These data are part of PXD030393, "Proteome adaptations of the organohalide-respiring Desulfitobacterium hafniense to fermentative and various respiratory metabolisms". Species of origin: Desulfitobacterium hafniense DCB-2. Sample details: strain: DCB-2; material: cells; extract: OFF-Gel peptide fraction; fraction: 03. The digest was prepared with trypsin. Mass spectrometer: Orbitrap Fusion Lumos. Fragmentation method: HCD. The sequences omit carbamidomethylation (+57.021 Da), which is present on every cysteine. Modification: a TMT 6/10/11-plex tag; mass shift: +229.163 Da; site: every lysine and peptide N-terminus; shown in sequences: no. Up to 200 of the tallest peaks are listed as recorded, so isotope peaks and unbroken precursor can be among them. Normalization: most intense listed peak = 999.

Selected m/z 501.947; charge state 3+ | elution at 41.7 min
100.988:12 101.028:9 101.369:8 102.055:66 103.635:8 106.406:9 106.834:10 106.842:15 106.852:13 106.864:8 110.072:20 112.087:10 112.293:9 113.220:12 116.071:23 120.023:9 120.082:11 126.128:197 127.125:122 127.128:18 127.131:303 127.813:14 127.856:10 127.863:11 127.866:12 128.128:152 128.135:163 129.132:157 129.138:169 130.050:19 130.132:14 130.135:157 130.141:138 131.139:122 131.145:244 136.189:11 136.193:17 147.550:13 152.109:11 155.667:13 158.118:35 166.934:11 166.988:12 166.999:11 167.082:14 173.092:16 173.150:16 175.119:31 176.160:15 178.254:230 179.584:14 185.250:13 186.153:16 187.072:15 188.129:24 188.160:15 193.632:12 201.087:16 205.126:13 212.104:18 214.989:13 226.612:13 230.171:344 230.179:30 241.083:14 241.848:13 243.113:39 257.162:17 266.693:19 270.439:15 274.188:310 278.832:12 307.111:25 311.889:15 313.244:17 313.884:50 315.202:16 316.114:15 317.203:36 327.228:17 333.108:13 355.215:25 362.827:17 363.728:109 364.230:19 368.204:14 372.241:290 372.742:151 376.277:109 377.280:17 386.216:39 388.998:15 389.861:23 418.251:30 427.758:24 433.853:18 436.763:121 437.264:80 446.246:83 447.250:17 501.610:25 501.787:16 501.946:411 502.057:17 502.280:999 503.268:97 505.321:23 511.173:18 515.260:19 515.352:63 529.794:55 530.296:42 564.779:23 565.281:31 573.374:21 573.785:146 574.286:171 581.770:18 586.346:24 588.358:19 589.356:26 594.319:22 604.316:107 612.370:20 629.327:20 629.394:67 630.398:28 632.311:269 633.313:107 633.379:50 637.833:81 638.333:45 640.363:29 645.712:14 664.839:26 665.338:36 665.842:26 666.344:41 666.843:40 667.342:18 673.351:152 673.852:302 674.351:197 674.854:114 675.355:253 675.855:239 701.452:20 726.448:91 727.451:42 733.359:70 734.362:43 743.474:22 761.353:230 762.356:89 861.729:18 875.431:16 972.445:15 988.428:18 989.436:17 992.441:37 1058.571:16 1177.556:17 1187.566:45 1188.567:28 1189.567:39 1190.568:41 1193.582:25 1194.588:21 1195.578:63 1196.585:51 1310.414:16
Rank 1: SEGEEPNRK
Certainty: almost certain, 98%
Modifications: only the fixed ones
Chemical formula: C57[13C]8H108N16[15N]2O22
Monoisotopic mass: 1502.8095 Da
Bond coverage: 6 of 8
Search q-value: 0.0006
Termini: one end was not made by the enzyme
Stretches of unproven order: G3-E4, P6-N7
Ion assignments: {"102.06": "imm. E", "112.09": "imm. R-NH3", "126.13": "tag reporter", "127.13": "tag reporter", "127.13": "tag reporter", "127.13": "tag reporter", "128.13": "tag reporter", "128.14": "tag reporter", "129.13": "tag reporter", "129.14": "tag reporter", "130.13": "tag reporter", "130.14": "tag reporter", "130.14": "tag reporter", "131.14": "tag reporter", "131.15": "tag reporter", "230.17": "intact tag", "266.69": "y_2^2", "315.20": "y_3-NH3^2", "316.11": "int. EGE", "317.20": "b_1", "363.73": "y_4-NH3^2", "364.23": "y_4-NH3^2 M+1", "368.20": "int. PNR", "372.24": "y_4^2", "372.74": "y_4^2 M+1", "376.28": "y_1", "377.28": "y_1 M+1", "418.25": "a_2", "427.76": "y_5-H2O^2", "436.76": "y_5^2", "437.26": "y_5^2 M+1", "446.25": "b_2", "447.25": "b_2 M+1", "501.95": "p^3", "515.35": "y_2-NH3", "529.79": "y_7^2", "530.30": "y_7^2 M+1", "564.78": "b_8^2", "565.28": "b_8^2 M+1", "594.32": "y_8^2", "604.32": "a_4", "629.39": "y_3-NH3", "630.40": "y_3-NH3 M+1", "632.31": "b_4", "633.31": "b_4 M+1", "726.45": "y_4-NH3", "727.45": "y_4-NH3 M+1", "733.36": "a_5", "734.36": "a_5 M+1", "743.47": "y_4", "761.35": "b_5", "762.36": "b_5 M+1", "972.45": "b_7"}